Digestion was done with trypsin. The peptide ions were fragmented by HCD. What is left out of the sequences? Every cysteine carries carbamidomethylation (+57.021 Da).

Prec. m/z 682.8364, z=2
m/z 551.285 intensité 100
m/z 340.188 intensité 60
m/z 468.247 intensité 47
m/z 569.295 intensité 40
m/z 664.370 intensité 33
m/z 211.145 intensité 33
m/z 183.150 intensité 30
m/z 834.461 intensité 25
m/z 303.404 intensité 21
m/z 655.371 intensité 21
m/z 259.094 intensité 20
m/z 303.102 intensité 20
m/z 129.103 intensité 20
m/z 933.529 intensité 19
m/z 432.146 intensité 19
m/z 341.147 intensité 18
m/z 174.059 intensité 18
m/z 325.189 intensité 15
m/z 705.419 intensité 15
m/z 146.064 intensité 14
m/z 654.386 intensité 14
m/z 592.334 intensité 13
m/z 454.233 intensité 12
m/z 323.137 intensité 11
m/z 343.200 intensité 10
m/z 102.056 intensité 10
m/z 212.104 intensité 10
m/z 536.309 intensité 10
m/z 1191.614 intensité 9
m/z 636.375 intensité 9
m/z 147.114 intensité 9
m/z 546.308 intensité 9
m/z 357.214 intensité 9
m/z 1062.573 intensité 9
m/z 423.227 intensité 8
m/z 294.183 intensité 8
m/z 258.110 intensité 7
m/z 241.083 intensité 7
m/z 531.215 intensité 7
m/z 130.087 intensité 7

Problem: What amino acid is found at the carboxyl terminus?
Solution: Residue: lysine (K).

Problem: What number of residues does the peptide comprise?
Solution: A total of 11 residues.

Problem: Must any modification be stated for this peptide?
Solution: Yes, acetylation on the N-terminus.

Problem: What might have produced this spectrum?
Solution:
1. (+42.01)-MEEVEISTEKK [confident]

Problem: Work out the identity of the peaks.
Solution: 102.056 = E immonium | 129.103 = y1-H2O | 130.087 = y1-NH3 | 146.064 = a1 | 147.114 = y1 | 174.059 = b1 | 303.102 = b2 | 432.146 = b3 | 531.215 = b4 | 592.334 = y5 | 705.419 = y6 | 834.461 = y7 | 933.529 = y8 | 1062.573 = y9 | 1191.614 = y10